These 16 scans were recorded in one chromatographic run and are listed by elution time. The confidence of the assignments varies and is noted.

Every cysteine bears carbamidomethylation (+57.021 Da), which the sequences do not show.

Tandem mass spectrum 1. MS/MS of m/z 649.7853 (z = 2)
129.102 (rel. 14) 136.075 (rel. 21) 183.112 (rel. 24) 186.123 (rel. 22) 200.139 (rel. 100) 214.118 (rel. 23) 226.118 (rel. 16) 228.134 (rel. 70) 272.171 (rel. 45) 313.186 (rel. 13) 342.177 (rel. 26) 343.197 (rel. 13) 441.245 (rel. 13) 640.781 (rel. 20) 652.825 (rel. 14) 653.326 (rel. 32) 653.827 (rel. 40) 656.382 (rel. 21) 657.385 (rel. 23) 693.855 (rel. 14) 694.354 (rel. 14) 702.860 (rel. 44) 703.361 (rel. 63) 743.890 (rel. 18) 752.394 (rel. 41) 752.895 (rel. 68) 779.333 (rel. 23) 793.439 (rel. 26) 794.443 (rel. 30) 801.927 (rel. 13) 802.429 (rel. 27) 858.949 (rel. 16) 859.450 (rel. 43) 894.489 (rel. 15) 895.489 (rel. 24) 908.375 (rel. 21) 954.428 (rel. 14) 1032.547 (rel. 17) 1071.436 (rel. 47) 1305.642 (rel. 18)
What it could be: {"QVYEQM(diox)SEPR": "40%"}
Assigned peaks: 136.08 is imm. Y, 200.14 is a2, 228.13 is b2, 272.17 is y2, 640.78 is prec-H2O++, 779.33 is y6, 908.38 is y7, 1071.44 is y8

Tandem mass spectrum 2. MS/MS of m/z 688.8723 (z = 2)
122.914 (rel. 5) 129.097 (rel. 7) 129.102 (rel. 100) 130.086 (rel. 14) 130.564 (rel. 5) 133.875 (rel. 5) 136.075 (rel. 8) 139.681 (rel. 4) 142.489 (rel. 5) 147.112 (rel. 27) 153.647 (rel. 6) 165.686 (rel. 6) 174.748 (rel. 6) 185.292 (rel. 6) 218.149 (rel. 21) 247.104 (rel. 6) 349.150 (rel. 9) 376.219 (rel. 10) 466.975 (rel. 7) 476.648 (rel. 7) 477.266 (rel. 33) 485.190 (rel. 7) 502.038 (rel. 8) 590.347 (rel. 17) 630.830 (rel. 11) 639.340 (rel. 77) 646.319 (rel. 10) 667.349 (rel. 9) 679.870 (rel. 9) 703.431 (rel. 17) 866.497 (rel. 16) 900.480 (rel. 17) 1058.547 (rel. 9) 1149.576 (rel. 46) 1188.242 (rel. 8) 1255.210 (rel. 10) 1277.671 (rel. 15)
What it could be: {"VKD(-h2o)GEYLITGTAK": "60%", "VKDGE(-h2o)YLITGTAK": "30%"}
Assigned peaks (first sequence): 129.10 is y1-H2O, 130.09 is y1-NH3, 136.08 is imm. Y, 147.11 is y1, 218.15 is y2, 376.22 is y4, 477.27 is y5, 590.35 is y6, 630.83 is y12-NH3++, 639.34 is y12++, 679.87 is prec-H2O++, 703.43 is y7, 866.50 is y8, 900.48 is b8, 1058.55 is b10, 1149.58 is y11, 1277.67 is y12

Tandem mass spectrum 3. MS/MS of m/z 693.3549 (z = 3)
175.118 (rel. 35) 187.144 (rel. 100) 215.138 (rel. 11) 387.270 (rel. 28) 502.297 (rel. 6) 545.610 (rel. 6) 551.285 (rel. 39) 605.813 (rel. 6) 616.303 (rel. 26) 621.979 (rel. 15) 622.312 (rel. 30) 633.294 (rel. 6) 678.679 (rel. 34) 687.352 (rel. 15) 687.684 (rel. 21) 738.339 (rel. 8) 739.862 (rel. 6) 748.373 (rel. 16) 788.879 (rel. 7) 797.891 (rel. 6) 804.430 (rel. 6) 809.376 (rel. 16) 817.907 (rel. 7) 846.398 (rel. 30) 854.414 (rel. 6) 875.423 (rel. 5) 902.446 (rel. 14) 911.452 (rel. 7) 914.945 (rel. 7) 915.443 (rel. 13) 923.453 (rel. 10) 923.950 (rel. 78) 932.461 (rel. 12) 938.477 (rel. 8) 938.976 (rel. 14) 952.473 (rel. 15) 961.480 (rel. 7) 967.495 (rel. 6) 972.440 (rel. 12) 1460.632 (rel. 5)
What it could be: {"TIPDRHW(ox)ATYYRDVLR": "30%"}
Assigned peaks: 175.12 is y1, 187.14 is a2, 215.14 is b2, 387.27 is y3, 502.30 is y4, 621.98 is y14+++, 622.31 is y14+++ isotope, 687.35 is prec-H2O+++, 687.68 is prec-NH3+++, 739.86 is y11-NH3++, 748.37 is y11++, 788.88 is b12++, 804.43 is y6-NH3, 817.91 is y12-NH3++, 846.40 is b13++, 875.42 is y13-NH3++, 923.45 is y14-H2O++, 923.95 is y14-NH3++, 932.46 is y14++, 952.47 is b15++, 967.50 is y7-NH3

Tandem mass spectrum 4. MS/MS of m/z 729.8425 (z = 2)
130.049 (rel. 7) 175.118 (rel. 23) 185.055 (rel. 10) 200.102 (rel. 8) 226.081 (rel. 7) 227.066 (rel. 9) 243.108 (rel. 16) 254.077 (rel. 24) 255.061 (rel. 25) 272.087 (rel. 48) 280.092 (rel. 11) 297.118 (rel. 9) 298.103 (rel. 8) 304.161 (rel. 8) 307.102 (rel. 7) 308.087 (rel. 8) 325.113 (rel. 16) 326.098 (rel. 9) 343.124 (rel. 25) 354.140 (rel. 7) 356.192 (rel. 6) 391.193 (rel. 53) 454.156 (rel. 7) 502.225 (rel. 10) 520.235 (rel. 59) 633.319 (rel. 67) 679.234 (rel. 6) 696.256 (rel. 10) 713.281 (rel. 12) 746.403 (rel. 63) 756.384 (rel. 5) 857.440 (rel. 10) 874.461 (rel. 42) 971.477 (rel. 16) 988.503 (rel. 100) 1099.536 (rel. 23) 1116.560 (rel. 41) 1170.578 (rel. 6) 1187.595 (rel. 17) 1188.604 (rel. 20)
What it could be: unassigned

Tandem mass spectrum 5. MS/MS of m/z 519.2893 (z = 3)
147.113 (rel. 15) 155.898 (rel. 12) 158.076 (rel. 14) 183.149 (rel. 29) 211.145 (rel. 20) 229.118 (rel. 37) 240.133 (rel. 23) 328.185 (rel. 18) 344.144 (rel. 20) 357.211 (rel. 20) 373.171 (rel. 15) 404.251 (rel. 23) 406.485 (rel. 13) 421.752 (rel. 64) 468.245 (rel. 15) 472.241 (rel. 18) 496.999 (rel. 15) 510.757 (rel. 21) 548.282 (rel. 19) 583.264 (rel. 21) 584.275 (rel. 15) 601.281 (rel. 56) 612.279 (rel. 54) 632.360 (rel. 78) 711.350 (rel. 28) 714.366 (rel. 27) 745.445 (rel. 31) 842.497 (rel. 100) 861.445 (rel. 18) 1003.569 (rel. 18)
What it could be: {"(ac)-SKDVELPLLDKEK": "90%"}
Theoretical neutral mass: 1554.8505 Da
Precursor error: -2.8 ppm
Cleavages seen: 8 of 12
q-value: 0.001
Assigned peaks: 147.11 is y1, 183.15 is internal LP-CO, 211.15 is internal LP, 229.12 is internal VE, 240.13 is b2-H2O, 344.14 is internal DVE, 357.21 is internal LDK, 373.17 is b3, 404.25 is y3, 421.75 is y7++, 472.24 is b4, 601.28 is b5, 632.36 is y5, 714.37 is b6, 745.45 is y6, 842.50 is y7

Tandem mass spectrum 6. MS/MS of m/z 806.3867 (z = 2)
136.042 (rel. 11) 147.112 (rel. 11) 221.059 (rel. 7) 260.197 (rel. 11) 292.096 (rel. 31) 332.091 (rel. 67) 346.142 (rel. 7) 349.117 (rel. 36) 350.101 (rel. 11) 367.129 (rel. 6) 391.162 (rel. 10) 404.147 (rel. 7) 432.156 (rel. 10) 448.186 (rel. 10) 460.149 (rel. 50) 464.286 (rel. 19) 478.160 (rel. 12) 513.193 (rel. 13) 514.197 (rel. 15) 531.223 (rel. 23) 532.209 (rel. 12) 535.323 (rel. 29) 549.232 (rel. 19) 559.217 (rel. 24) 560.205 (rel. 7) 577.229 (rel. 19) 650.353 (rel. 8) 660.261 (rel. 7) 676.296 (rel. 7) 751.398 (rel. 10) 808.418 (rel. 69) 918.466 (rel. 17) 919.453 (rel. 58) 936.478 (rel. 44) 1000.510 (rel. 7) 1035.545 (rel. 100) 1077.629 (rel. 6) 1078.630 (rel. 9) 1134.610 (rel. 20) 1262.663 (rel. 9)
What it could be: {"EGM(diox)QVVQGTDAGFIK": "90%"}
Theoretical neutral mass: 1610.7610 Da
Precursor error: -1.3 ppm
Cleavages seen: 11 of 14
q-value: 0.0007
Assigned peaks: 147.11 is y1, 221.06 is internal GM(diox), 260.20 is y2, 292.10 is internal M(diox)Q, 332.09 is b3-H2O, 349.12 is internal GM(diox)Q, 350.10 is b3, 391.16 is internal M(diox)QV, 448.19 is internal GM(diox)QV, 460.15 is b4-H2O, 464.29 is y4, 478.16 is b4, 535.32 is y5, 549.23 is a5, 559.22 is b5-H2O, 560.21 is b5-NH3, 577.23 is b5, 650.35 is y6, 676.30 is b6, 751.40 is y7, 808.42 is y8, 918.47 is y9-H2O, 919.45 is y9-NH3, 936.48 is y9, 1035.55 is y10, 1134.61 is y11, 1262.66 is y12

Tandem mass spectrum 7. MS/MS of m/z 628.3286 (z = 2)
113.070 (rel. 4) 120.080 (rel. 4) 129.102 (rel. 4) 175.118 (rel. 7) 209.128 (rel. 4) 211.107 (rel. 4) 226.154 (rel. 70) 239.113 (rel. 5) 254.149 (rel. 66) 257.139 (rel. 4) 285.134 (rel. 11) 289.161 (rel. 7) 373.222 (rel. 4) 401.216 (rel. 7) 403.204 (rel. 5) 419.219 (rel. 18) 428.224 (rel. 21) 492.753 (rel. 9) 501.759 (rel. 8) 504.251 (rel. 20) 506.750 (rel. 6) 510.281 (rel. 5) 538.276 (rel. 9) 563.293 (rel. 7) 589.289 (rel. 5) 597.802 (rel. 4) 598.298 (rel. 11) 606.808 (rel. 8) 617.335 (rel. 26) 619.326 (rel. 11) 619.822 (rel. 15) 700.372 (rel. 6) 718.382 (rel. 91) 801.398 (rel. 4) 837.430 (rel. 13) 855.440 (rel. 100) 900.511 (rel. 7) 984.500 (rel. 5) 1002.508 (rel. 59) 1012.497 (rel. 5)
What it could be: {"(+26)-NLFHTITNGGR": "90%"}
Theoretical neutral mass: 1254.6469 Da
Precursor error: -3.4 ppm
Cleavages seen: 8 of 10
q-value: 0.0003
Assigned peaks: 113.07 is a1, 120.08 is imm. F, 175.12 is y1, 226.15 is a2, 239.11 is internal HT, 254.15 is b2, 257.14 is internal FH-CO, 285.13 is internal FH, 289.16 is y3, 373.22 is a3, 401.22 is b3, 403.20 is y4, 419.22 is y8-H2O++, 428.22 is y8++, 492.75 is y9-H2O++, 501.76 is y9++, 504.25 is y5, 510.28 is a4, 538.28 is b4, 617.34 is y6, 619.33 is prec-H2O++, 619.82 is prec-H2O++ isotope, 700.37 is y7-H2O, 718.38 is y7, 837.43 is y8-H2O, 855.44 is y8, 984.50 is y9-H2O, 1002.51 is y9

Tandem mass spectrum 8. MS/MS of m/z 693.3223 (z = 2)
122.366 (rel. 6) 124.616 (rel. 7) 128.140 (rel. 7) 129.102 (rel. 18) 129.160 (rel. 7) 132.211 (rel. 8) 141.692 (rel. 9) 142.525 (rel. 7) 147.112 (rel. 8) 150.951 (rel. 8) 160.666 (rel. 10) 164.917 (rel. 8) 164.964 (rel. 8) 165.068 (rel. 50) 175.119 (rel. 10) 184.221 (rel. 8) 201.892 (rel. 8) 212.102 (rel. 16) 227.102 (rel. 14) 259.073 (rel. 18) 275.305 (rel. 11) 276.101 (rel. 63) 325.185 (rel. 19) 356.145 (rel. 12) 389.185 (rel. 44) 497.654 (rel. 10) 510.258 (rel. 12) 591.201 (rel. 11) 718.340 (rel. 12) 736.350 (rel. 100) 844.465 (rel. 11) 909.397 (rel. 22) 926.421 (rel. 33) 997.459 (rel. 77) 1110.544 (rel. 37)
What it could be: {"M(ox)QLAW(kyn)PEESFK": "90%"}
Theoretical neutral mass: 1384.6333 Da
Precursor error: -2.3 ppm
Cleavages seen: 6 of 10
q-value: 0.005
Assigned peaks: 129.10 is y1-H2O, 147.11 is y1, 212.10 is b2-CH4SO, 227.10 is internal PE, 259.07 is b2-NH3, 276.10 is b2, 325.19 is b3-CH4SO, 356.15 is internal PEE, 389.19 is b3, 510.26 is y4, 718.34 is y6-H2O, 736.35 is y6, 909.40 is y7-NH3, 926.42 is y7, 997.46 is y8, 1110.54 is y9

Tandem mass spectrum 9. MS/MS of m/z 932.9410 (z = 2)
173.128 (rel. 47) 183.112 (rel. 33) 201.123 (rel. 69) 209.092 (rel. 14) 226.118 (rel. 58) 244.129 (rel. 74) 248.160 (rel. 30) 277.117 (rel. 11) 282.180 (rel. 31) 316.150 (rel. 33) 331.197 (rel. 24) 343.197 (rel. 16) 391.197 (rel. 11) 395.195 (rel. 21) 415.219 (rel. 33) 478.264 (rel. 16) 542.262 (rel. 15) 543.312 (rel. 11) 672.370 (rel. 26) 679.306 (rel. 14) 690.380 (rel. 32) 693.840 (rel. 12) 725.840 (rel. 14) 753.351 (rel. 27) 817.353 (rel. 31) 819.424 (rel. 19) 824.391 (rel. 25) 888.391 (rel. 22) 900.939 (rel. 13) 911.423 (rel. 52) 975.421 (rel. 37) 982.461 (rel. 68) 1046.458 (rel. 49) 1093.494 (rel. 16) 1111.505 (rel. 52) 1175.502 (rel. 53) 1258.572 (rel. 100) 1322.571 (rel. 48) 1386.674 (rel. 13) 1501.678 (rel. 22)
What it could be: {"VTVDKFEASAGW(diox)FM(ox)TK": "90%"}
Theoretical neutral mass: 1863.8713 Da
Precursor error: -2.1 ppm
Cleavages seen: 11 of 15
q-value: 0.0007
Assigned peaks: 173.13 is a2, 183.11 is b2-H2O, 201.12 is b2, 244.13 is internal DK, 248.16 is y2, 277.12 is internal FE, 282.18 is b3-H2O, 316.15 is internal TVD, 331.20 is y3-CH4SO, 343.20 is internal VDK, 391.20 is internal DKF, 395.20 is y3, 415.22 is b4, 478.26 is y4-CH4SO, 542.26 is y4, 543.31 is b5, 672.37 is b6-H2O, 690.38 is b6, 693.84 is y12-CH4SO++, 725.84 is y12++, 753.35 is y6-CH4SO, 817.35 is y6, 819.42 is b7, 824.39 is y7-CH4SO, 888.39 is y7, 900.94 is prec-CH4SO++, 911.42 is y8-CH4SO, 975.42 is y8, 982.46 is y9-CH4SO, 1046.46 is y9, 1111.51 is y10-CH4SO, 1175.50 is y10, 1258.57 is y11-CH4SO, 1322.57 is y11, 1386.67 is y12-CH4SO

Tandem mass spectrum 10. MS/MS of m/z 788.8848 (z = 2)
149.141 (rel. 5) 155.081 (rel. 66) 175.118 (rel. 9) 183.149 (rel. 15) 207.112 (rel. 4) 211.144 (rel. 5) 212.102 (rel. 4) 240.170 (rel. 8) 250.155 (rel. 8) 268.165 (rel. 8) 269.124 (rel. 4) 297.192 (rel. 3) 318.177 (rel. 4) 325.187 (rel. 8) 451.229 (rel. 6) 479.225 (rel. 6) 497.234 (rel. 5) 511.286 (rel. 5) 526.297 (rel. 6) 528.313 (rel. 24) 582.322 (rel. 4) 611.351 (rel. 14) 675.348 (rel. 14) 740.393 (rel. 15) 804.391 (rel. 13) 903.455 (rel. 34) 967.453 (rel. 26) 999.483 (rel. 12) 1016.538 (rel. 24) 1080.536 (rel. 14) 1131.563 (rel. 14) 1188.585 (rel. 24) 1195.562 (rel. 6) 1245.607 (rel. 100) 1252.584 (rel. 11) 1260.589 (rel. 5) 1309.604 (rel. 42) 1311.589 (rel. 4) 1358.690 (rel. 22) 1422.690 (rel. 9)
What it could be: {"GPIGGDLYEM(ox)PLE(me)R": "90%"}
Theoretical neutral mass: 1575.7603 Da
Precursor error: -3.3 ppm
Cleavages seen: 11 of 13
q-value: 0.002
Assigned peaks: 155.08 is b2, 175.12 is y1, 183.15 is internal PI-CO, 211.14 is internal PI, 240.17 is a3, 250.16 is b3-H2O, 268.17 is b3, 297.19 is a4, 318.18 is y2, 325.19 is b4, 479.23 is b6-H2O, 497.23 is b6, 511.29 is y4-NH3, 528.31 is y4, 611.35 is y5-CH4SO, 675.35 is y5, 740.39 is y6-CH4SO, 804.39 is y6, 903.46 is y7-CH4SO, 967.45 is y7, 1016.54 is y8-CH4SO, 1080.54 is y8, 1131.56 is y9-CH4SO, 1188.59 is y10-CH4SO, 1195.56 is y9, 1245.61 is y11-CH4SO, 1252.58 is y10, 1309.60 is y11, 1358.69 is y12-CH4SO, 1422.69 is y12

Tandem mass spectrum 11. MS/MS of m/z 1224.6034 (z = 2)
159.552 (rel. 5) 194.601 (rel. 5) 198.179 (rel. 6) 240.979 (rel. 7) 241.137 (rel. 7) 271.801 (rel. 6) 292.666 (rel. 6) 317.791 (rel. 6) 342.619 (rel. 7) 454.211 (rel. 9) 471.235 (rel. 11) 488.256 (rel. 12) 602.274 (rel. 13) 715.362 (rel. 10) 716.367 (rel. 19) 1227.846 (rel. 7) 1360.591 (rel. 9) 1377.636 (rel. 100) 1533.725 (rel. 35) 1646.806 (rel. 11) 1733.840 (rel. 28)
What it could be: {"(+26)-KMNAMISLGVPYSAQDVENAQR": "40%"}
Assigned peaks: 454.21 is b4-NH3, 471.24 is b4, 488.26 is y4, 602.27 is b5, 715.36 is b6, 716.37 is y6, 1377.64 is y12, 1533.73 is y14, 1646.81 is y15, 1733.84 is y16

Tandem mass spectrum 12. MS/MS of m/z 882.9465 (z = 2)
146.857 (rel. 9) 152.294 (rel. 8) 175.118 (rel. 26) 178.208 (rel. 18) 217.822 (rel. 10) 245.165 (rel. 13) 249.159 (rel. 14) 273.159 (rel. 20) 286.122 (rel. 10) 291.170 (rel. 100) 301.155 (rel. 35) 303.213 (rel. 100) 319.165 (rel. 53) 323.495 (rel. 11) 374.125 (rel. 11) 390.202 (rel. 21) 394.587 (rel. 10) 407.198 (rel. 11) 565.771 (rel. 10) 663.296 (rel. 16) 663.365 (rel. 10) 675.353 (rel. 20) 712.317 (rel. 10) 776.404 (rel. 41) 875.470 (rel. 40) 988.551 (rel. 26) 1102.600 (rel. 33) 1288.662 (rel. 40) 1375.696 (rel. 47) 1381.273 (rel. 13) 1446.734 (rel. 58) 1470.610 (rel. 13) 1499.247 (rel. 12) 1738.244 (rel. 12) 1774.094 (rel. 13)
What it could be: {"(ac)-IYASGENLVTWADKR": "80%"}
Assigned peaks: 175.12 is y1, 291.17 is a2, 301.16 is b2-H2O, 303.21 is y2, 319.17 is b2, 390.20 is b3, 663.30 is b6, 675.35 is y5, 776.40 is y6, 875.47 is y7, 988.55 is y8, 1102.60 is y9, 1288.66 is y11, 1375.70 is y12, 1446.73 is y13

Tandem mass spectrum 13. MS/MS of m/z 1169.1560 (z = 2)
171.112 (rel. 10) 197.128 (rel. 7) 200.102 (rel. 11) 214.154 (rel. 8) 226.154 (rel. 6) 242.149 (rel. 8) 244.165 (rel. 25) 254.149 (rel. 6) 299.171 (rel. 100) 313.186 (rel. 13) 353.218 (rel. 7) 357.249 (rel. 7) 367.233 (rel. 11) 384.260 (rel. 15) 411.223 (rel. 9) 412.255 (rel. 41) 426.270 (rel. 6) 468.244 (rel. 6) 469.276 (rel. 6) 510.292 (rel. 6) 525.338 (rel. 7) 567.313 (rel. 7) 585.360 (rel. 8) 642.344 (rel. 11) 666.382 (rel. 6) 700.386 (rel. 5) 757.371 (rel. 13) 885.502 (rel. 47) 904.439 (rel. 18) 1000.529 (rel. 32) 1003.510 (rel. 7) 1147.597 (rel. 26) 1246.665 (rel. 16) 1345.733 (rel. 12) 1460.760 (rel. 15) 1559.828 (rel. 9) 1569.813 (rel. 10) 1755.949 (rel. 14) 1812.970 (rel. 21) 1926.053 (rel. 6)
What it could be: {"VAQIIGPVVDVVFN(deam)GKDVELPK": "99%"}
Theoretical neutral mass: 2336.2991 Da
Precursor error: -0.7 ppm
Cleavages seen: 16 of 21
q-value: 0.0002
Assigned peaks: 171.11 is b2, 197.13 is internal PV, 200.10 is internal AQ, 214.15 is internal QI-CO, 226.15 is y2-H2O, 242.15 is internal QI, 244.17 is y2, 254.15 is internal GPV, 299.17 is b3, 313.19 is internal AQI, 353.22 is internal GPVV, 357.25 is y3, 367.23 is internal IGPV, 384.26 is a4, 411.22 is internal PVVD, 412.26 is b4, 426.27 is internal AQII, 510.29 is internal PVVDV, 525.34 is b5, 585.36 is y5, 700.39 is y6, 885.50 is y8, 1000.53 is y9, 1147.60 is y10, 1246.67 is y11, 1345.73 is y12, 1460.76 is y13, 1559.83 is y14, 1755.95 is y16, 1812.97 is y17, 1926.05 is y18

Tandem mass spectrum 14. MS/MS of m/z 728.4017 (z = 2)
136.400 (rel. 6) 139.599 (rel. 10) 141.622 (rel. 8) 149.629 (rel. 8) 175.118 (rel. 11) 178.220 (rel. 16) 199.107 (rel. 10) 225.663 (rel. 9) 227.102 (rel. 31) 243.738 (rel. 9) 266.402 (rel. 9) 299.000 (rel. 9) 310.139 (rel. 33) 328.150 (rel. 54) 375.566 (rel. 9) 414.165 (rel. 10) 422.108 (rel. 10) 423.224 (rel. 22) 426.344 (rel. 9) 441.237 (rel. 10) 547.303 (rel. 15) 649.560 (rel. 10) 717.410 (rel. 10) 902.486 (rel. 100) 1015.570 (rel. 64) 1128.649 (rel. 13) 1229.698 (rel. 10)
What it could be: {"(+26)-EATIIGQGIGMALR": "85%"}
Theoretical neutral mass: 1454.7915 Da
Precursor error: -1.8 ppm
Cleavages seen: 7 of 13
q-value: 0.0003
Assigned peaks: 175.12 is y1, 199.11 is a2, 227.10 is b2, 310.14 is b3-H2O, 328.15 is b3, 423.22 is b4-H2O, 441.24 is b4, 547.30 is y5, 717.41 is y7, 902.49 is y9, 1015.57 is y10, 1128.65 is y11, 1229.70 is y12

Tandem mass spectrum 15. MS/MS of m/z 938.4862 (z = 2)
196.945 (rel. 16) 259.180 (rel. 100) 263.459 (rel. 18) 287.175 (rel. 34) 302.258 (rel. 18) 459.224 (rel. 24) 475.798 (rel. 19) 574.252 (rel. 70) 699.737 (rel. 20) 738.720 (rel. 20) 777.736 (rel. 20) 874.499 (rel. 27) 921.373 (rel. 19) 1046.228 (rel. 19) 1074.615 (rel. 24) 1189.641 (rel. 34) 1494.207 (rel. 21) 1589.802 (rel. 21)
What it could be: {"(+26)-IFGDDLDSLAATADKLGK": "35%"}
Assigned peaks: 259.18 is a2, 287.18 is b2, 459.22 is b4, 574.25 is b5, 874.50 is y9, 1074.62 is y11, 1189.64 is y12, 1589.80 is y16

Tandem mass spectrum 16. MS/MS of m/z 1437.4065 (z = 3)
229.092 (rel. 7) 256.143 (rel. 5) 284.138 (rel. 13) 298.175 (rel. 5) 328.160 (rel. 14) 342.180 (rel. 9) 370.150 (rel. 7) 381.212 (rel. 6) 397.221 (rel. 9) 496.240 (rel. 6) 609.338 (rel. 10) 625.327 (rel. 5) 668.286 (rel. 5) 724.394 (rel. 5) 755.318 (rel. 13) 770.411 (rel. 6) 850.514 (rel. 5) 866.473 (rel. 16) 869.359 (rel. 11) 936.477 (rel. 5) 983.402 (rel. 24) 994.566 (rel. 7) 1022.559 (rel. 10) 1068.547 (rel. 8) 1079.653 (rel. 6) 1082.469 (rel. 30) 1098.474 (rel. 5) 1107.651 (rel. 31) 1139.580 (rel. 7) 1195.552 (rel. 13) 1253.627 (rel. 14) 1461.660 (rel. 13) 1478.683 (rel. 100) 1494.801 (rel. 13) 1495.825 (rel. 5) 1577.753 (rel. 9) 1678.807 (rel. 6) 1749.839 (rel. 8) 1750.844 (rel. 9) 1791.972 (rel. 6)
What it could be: {"IKPPFPAVSGLW(ox)ANPTVVNNVETIATVPWIVNNSGDDYAK": "40%"}
Assigned peaks: 229.09 is internal NN, 256.14 is internal PW-CO, 284.14 is internal PW, 298.18 is internal PTV, 328.16 is internal VNN, 342.18 is internal PPF, 381.21 is y3, 397.22 is internal PWI, 496.24 is y4, 609.34 is internal PPFPAV, 625.33 is internal PTVVNN, 668.29 is y6, 755.32 is y7, 850.51 is b8, 869.36 is y8, 983.40 is y9, 994.57 is b10, 1079.65 is a11, 1082.47 is y10, 1107.65 is b11, 1195.55 is y11, 1461.66 is y13-NH3, 1478.68 is y13, 1494.80 is b14, 1577.75 is y14, 1678.81 is y15, 1749.84 is y16, 1750.84 is y16 isotope, 1791.97 is b17

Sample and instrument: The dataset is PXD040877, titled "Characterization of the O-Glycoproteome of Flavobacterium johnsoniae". Sample: Flavobacterium johnsoniae UW101. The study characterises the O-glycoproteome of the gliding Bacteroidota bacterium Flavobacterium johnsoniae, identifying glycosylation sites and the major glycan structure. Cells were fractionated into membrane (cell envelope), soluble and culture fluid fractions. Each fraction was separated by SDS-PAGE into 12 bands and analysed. Proteolysis: trypsin. For these measurements the instrument was Orbitrap Fusion Lumos.